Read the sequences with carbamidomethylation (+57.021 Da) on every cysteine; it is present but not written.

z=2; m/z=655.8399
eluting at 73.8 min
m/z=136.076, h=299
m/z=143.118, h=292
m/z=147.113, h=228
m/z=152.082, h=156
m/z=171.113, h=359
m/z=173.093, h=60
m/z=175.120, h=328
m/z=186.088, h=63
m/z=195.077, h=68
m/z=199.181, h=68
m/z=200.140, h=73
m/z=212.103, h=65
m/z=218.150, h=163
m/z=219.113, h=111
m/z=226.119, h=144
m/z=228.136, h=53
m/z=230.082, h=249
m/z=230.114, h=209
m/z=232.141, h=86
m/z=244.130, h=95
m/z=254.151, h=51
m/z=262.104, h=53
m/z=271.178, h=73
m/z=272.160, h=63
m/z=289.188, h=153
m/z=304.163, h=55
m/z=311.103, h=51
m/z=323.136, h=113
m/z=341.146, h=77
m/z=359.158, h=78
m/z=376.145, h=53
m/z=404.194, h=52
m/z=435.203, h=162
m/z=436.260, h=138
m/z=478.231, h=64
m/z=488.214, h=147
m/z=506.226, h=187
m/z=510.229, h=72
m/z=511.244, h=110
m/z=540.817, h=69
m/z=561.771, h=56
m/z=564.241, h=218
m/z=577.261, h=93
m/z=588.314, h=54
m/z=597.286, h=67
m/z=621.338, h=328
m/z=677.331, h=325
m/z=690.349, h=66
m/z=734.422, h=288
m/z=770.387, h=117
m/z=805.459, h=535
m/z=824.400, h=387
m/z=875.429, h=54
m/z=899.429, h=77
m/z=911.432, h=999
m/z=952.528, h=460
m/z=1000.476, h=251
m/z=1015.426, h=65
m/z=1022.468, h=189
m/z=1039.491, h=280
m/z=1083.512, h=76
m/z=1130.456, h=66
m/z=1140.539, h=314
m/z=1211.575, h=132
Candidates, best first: {"DDKFALGQFAAK": 0.99}
PTMs: none | Chemical formula: C60H91N15O18 | Calculated mass: 1309.6667 Da | Explained intensity: 32% | Bond coverage: 9 of 11 | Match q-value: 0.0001 | Residues the ladder does not order: G7-Q8
Interpreted peaks:
m/z=136.076, h=299, id=unknown
m/z=143.118, h=292, id=unknown
m/z=147.113, h=228, id=y1+
m/z=152.082, h=156, id=unknown
m/z=171.113, h=359, id=unknown
m/z=173.093, h=60, id=unknown
m/z=175.120, h=328, id=unknown
m/z=186.088, h=63, id=unknown
m/z=195.077, h=68, id=unknown
m/z=199.181, h=68, id=unknown
m/z=200.140, h=73, id=y2-H2O+
m/z=212.103, h=65, id=unknown
m/z=218.150, h=163, id=y2+
m/z=219.113, h=111, id=unknown
m/z=226.119, h=144, id=unknown
m/z=228.136, h=53, id=unknown
m/z=230.082, h=249, id=unknown
m/z=230.114, h=209, id=unknown
m/z=232.141, h=86, id=unknown
m/z=244.130, h=95, id=unknown
m/z=254.151, h=51, id=unknown
m/z=262.104, h=53, id=unknown
m/z=271.178, h=73, id=y3-H2O+
m/z=272.160, h=63, id=y3-NH3+
m/z=289.188, h=153, id=y3+
m/z=304.163, h=55, id=unknown
m/z=311.103, h=51, id=unknown
m/z=323.136, h=113, id=unknown
m/z=341.146, h=77, id=b3-H2O+
m/z=359.158, h=78, id=b3+
m/z=376.145, h=53, id=unknown
m/z=404.194, h=52, id=GQFA internal
m/z=435.203, h=162, id=unknown
m/z=436.260, h=138, id=y4+
m/z=478.231, h=64, id=a4+
m/z=488.214, h=147, id=b4-H2O+
m/z=506.226, h=187, id=b4+
m/z=510.229, h=72, id=unknown
m/z=511.244, h=110, id=unknown
m/z=540.817, h=69, id=y10++
m/z=561.771, h=56, id=unknown
m/z=564.241, h=218, id=unknown
m/z=577.261, h=93, id=b5+
m/z=588.314, h=54, id=unknown
m/z=597.286, h=67, id=unknown
m/z=621.338, h=328, id=y6+
m/z=677.331, h=325, id=unknown
m/z=690.349, h=66, id=b6+
m/z=734.422, h=288, id=y7+
m/z=770.387, h=117, id=unknown
m/z=805.459, h=535, id=y8+
m/z=824.400, h=387, id=unknown
m/z=875.429, h=54, id=b8+
m/z=899.429, h=77, id=unknown
m/z=911.432, h=999, id=unknown
m/z=952.528, h=460, id=y9+
m/z=1000.476, h=251, id=unknown
m/z=1015.426, h=65, id=unknown
m/z=1022.468, h=189, id=unknown
m/z=1039.491, h=280, id=unknown
m/z=1083.512, h=76, id=unknown
m/z=1130.456, h=66, id=unknown
m/z=1140.539, h=314, id=unknown
m/z=1211.575, h=132, id=unknown
Probable co-eluting peptide: VATQSFLEMER, charge 2, m/z 655.83; its peaks: b2+ 171.113, y1+ 175.120, y2+ 304.163, y3+ 435.203, y5+ 677.331, y6+ 824.400, y7+ 911.432, y8+ 1039.491, y9+ 1140.539, y10+ 1211.575

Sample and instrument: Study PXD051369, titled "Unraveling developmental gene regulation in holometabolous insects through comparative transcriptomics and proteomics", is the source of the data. The biological material was derived from Bombyx mori. Recorded for this sample: material: whole animal; time: pupa, day 3 post-pupation; stage: pupa. Digestion enzyme: trypsin. Mass spectrometer: Orbitrap Exploris 480. Fragmentation method: HCD.